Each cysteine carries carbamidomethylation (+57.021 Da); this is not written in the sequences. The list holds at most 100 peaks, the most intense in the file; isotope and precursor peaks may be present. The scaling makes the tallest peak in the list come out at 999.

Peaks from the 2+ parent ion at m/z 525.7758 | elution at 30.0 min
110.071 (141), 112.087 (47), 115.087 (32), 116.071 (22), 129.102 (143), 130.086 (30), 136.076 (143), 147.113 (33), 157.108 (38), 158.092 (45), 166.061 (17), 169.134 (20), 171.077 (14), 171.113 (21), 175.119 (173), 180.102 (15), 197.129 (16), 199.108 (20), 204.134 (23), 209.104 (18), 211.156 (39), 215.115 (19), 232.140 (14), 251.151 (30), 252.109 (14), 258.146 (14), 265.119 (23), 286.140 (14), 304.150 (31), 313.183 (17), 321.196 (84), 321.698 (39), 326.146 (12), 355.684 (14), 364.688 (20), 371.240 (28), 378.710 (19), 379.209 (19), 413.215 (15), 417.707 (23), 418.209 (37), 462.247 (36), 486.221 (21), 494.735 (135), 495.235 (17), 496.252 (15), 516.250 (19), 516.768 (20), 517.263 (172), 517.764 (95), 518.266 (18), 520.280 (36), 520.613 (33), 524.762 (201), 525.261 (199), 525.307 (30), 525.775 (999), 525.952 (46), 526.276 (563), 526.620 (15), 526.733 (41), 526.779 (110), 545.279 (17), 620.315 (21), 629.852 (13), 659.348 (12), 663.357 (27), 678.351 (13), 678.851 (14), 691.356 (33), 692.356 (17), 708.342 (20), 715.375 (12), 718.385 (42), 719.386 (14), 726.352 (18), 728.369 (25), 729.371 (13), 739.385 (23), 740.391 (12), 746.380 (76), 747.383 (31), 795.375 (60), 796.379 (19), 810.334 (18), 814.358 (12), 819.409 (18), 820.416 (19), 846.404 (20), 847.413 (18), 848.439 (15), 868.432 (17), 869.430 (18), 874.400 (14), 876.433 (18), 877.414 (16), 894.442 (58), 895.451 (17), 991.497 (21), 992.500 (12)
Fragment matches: 175.119 y1+, 232.140 y2+, 545.279 y6+, 708.342 y7+, 795.375 y8+, 894.442 y9+, 620.315 b6+, 691.356 b7+, 819.409 b8+, 876.433 b9+, 157.108 y1-H2O+, 158.092 y1-NH3+, 215.115 y2-NH3+, 877.414 y9-NH3+, 663.357 a7+, 848.439 a9+, 516.768 parent-H2O++, 517.263 parent-NH3++, 525.775 parent++, 112.087 immonium R-NH3, 136.076 immonium Y, 517.764 parent-NH3++ M+1, 518.266 parent-NH3++ M+2, 526.276 parent++ M+1, 526.779 parent++ M+2, 692.356 b7+ M+1, 796.379 y8+ M+1, 820.416 b8+ M+1, 895.451 y9+ M+1
Peptide matches: {"RVSYGGAQGR": "99%"}
PTMs: none; Monoisotopic mass: 1049.5366 Da; Precursor mass error: +0.4 ppm; Matched intensity: 54%; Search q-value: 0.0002; Precursor neutral mass: 1049.537 Da; Order taken from the database: none

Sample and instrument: Cleaved with trypsin. Tandem mass spectra were obtained on Orbitrap Exploris 480 by means of HCD fragmentation.